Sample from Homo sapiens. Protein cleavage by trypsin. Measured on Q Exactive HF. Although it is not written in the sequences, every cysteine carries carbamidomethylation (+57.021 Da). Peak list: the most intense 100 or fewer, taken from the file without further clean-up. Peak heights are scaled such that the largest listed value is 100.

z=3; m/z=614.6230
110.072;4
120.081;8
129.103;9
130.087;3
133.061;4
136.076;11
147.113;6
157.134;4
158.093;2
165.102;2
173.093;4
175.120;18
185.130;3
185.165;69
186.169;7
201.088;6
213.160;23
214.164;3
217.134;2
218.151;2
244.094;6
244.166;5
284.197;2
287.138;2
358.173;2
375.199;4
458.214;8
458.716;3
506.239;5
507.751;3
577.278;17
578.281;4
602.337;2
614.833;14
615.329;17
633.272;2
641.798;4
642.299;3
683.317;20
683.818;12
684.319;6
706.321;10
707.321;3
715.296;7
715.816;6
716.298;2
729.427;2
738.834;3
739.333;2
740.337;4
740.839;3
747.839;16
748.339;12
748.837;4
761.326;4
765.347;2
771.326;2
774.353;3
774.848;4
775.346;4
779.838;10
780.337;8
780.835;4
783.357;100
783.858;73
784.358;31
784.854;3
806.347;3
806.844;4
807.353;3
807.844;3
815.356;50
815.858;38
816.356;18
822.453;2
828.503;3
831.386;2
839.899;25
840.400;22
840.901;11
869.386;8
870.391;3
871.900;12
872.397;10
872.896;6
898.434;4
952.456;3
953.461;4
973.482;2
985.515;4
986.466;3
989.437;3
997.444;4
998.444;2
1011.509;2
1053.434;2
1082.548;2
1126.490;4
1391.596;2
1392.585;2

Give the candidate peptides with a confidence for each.
VLAEM(ox)REQYEAMAER (confidence 99%)

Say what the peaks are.
* 136.076 = Imm-Y
* 157.134 = int(LA-CO)
* 158.093 = y1-NH3
* 173.093 = int(AE-CO)
* 175.120 = y1
* 185.130 = int(LA)
* 185.165 = a2
* 186.169 = a2 13C
* 201.088 = int(AE)
* 213.160 = b2
* 214.164 = b2 13C
* 284.197 = b3
* 287.138 = y2-NH3
* 358.173 = y3-NH3
* 375.199 = y3
* 506.239 = y4
* 577.278 = y5
* 578.281 = y5 13C
* 641.798 = y10++
* 642.299 = y10++ 13C
* 706.321 = y6
* 707.321 = y6 13C
* 747.839 = y12-CH4SO++
* 748.339 = y12-CH4SO++ 13C
* 748.837 = y12-CH4SO++ 13C2
* 771.326 = y12-NH3++
* 779.838 = y12++
* 780.337 = y12++ 13C
* 780.835 = y12++ 13C2
* 783.357 = y13-CH4SO++
* 783.858 = y13-CH4SO++ 13C
* 784.358 = y13-CH4SO++ 13C2
* 784.854 = y13-CH4SO++ 13C3
* 806.347 = y13-H2O++
* 806.844 = y13-NH3++
* 815.356 = y13++
* 815.858 = y13++ 13C
* 816.356 = y13++ 13C2
* 839.899 = y14-CH4SO++
* 840.400 = y14-CH4SO++ 13C
* 840.901 = y14-CH4SO++ 13C2
* 869.386 = y7
* 870.391 = y7 13C
* 871.900 = y14++
* 872.397 = y14++ 13C
* 872.896 = y14++ 13C2
* 973.482 = b8
* 997.444 = y8
* 998.444 = y8 13C
* 1126.490 = y9

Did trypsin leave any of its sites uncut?
1 missed, following R6.

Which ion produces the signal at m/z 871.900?
The ion y14++ accounts for m/z 871.900: the last 14 residues (LAEMREQYEAMAER), charge 2+.

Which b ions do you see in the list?
b2, b3 and b8.